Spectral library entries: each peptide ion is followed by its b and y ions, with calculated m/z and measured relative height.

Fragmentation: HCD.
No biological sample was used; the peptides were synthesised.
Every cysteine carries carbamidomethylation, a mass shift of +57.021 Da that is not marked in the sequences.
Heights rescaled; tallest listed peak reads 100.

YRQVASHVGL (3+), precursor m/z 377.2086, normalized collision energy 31
132.102: 44 <y1+>, 224.619: 17 <b3++>
288.192: 8 <y3+>, 320.172: 100 <b2+>
425.251: 13 <y4+>, 448.230: 99 <b3+>
512.283: 30 <y5+>, 547.299: 38 <b4+>
583.320: 17 <y6+>, 618.336: 9 <b5+>
705.368: 18 <b6+>

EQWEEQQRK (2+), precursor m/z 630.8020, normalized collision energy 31
147.113: 5 <y1+>, 258.108: 40 <b2+>
303.214: 11 <y2+>, 344.690: 3 <y5++>
409.212: 5 <y6++>, 431.272: 13 <y3+>
444.188: 6 <b3+>, 502.251: 51 <y7++>
559.331: 30 <y4+>, 566.281: 9 <y8++>
573.230: 4 <b4+>, 688.374: 56 <y5+>
702.273: 3 <b5+>, 817.416: 66 <y6+>
1003.496: 100 <y7+>, 1114.491: 6 <b8+>
1131.554: 1 <y8+>

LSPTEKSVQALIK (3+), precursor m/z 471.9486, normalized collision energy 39
147.113: 100 <y1+>, 187.144: 1 <y3++>
201.123: 66 <b2+>, 260.197: 60 <y2+>
286.692: 1 <y5++>, 373.281: 17 <y3+>
421.735: 7 <b8++>, 443.790: 19 <y8++>
444.318: 25 <y4+>, 508.311: 3 <y9++>
558.835: 24 <y10++>, 572.377: 18 <y5+>
607.361: 12 <y11++>, 650.877: 3 <y12++>
656.361: 2 <b6+>, 671.445: 11 <y6+>
758.477: 36 <y7+>, 842.462: 5 <b8+>
886.572: 18 <y8+>, 1015.615: 10 <y9+>
1041.557: 2 <b10+>, 1116.662: 8 <y10+>

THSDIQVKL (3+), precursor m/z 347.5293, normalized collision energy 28
132.102: 17 <y1+>, 221.090: 1 <b4++>
239.114: 53 <b2+>, 260.197: 39 <y2+>
326.146: 10 <b3+>, 359.265: 16 <y3+>
441.173: 100 <b4+>, 487.324: 7 <y4+>
554.257: 15 <b5+>

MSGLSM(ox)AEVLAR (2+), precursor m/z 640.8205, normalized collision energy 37
175.119: 35 <y1+>, 219.080: 45 <b2+>
246.156: 23 <y2+>, 276.101: 68 <b3+>
359.240: 27 <y3+>, 389.185: 4 <b4+>
403.215: 4 <y7++>, 446.731: 5 <y8++>
458.309: 48 <y4+>, 476.217: 2 <b5+>
503.273: 1 <y9++>, 575.300: 1 <y11++>
587.351: 46 <y5+>, 623.253: 1 <b6+>
658.388: 100 <y6+>, 694.290: 1 <b7+>
805.424: 24 <y7+>, 892.456: 55 <y8+>
1005.540: 3 <y9+>, 1062.561: 9 <y10+>
1149.593: 7 <y11+>